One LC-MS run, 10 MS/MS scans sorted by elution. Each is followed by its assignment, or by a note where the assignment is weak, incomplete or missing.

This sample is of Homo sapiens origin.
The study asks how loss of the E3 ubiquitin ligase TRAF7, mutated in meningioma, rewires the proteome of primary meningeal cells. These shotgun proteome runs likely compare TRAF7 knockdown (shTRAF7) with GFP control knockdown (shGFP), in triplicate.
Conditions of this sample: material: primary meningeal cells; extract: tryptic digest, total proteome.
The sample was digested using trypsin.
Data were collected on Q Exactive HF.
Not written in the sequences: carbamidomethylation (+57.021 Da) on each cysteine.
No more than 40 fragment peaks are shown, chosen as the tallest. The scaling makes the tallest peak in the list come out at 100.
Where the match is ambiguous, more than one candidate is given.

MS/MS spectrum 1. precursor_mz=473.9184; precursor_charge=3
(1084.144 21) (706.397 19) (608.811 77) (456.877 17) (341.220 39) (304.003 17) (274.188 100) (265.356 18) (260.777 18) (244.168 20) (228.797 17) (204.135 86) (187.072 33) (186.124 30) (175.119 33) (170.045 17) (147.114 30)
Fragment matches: none made
Interpretation: unidentified
Measured neutral mass: 1418.733 Da

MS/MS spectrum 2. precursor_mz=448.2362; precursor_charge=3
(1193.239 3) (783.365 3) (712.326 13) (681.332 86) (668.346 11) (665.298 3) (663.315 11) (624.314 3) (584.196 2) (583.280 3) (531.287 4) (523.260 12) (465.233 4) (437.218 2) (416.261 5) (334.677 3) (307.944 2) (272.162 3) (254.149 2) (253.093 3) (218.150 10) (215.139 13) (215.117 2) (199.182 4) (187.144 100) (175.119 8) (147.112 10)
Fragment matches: none made
Interpretation: unidentified
Measured neutral mass: 1341.687 Da

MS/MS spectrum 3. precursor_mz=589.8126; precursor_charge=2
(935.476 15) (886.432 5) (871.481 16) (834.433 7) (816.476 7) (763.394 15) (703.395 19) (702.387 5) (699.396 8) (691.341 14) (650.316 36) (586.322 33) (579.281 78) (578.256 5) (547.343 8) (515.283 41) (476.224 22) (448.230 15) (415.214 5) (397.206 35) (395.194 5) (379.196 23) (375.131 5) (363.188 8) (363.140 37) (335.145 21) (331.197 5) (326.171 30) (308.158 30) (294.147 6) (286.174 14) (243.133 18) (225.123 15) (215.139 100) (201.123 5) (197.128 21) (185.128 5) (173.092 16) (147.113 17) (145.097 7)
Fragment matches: none made
Interpretation: unassigned
Measured neutral mass: 1177.611 Da

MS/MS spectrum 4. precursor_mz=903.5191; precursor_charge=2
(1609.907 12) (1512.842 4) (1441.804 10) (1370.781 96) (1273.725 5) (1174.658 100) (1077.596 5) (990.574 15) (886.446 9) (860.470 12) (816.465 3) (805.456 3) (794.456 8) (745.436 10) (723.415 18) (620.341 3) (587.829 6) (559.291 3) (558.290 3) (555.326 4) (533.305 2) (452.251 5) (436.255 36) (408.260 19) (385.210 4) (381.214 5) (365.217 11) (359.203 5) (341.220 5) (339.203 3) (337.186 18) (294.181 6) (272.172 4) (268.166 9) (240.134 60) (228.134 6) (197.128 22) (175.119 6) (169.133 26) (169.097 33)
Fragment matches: none made
Interpretation: unknown
Measured neutral mass: 1805.024 Da

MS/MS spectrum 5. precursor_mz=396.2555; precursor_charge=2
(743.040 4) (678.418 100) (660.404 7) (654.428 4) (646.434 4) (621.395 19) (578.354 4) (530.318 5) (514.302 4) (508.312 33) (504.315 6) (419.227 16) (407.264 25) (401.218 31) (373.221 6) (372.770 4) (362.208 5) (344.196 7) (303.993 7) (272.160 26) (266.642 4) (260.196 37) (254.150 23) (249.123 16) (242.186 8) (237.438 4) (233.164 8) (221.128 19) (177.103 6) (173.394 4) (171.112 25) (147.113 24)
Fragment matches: 147.113 [y1 +K] | 260.196 [y2 +L] | 407.264 [y3 +F] | 508.312 [y4 +T] | 621.395 [y5 +L] | 678.418 [y6 +G] | 171.112 [b2 +LG] | 242.186 [y2-18] | 660.404 [y6-18] | 514.302 [b5-18] | 221.128 [TF-28 internal] | 249.123 [TF internal] | 254.150 [GLT-18 internal] | 272.160 [GLT internal] | 344.196 [LTF-18 internal] | 362.208 [LTF internal] | 419.227 [GLTF internal]
Interpretation: LGLTFLK
Reliability: probable
Formula: C39H66N8O9
Precursor mass error: +1.5 ppm
Bonds covered: 6 of 6
Measured neutral mass: 790.496 Da

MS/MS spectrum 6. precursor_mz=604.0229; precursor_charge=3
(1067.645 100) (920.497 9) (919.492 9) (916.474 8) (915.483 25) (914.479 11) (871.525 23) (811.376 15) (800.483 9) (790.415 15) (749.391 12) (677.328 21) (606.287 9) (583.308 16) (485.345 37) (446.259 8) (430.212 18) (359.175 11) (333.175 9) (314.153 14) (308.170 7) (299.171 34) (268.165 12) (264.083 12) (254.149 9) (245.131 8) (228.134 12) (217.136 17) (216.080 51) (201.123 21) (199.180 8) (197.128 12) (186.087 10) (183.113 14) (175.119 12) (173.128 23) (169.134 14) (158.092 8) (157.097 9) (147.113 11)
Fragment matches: none made
Interpretation: no reliable match
Measured neutral mass: 1809.047 Da

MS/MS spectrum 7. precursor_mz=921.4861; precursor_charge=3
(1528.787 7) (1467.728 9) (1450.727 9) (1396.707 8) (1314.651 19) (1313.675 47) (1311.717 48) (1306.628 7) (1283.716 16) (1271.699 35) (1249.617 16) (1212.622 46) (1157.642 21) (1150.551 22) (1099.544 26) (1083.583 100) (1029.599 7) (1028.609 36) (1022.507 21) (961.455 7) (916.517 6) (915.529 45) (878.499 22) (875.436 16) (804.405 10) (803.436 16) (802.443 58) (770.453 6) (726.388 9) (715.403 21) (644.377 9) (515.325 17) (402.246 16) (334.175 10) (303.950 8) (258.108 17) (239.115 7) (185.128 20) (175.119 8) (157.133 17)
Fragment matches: none made
Interpretation: unknown
Measured neutral mass: 2761.436 Da

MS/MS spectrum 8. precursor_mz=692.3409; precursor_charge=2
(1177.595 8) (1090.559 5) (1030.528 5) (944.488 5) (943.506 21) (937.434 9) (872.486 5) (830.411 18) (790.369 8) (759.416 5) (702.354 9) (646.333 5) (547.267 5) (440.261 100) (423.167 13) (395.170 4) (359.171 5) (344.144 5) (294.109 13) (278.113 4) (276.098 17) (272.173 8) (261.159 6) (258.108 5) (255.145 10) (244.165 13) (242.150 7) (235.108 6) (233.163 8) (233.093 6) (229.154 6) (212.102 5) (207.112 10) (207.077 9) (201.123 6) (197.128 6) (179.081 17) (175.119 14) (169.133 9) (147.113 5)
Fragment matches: none made
Interpretation: no peptide assigned
Measured neutral mass: 1382.667 Da

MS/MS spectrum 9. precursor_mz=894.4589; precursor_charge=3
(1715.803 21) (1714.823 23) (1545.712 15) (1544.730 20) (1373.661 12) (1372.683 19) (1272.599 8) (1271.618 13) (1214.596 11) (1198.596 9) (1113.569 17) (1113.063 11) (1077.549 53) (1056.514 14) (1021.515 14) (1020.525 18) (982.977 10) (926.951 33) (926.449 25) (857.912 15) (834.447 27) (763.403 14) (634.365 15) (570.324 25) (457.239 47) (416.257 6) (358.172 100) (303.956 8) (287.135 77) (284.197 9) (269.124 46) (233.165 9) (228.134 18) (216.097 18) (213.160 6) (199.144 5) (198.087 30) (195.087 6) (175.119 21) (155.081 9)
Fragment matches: none made
Interpretation: not identified
Measured neutral mass: 2680.355 Da

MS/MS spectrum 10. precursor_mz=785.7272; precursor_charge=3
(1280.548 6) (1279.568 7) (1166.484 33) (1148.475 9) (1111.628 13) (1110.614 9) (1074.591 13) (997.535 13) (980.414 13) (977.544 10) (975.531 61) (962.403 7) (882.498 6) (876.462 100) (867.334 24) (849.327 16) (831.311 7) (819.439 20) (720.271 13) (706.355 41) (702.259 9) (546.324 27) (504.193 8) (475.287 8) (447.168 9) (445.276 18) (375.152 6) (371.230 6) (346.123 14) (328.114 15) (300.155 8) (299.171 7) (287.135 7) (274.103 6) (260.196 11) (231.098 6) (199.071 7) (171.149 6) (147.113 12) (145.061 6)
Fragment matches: none made
Interpretation: not identified
Measured neutral mass: 2354.160 Da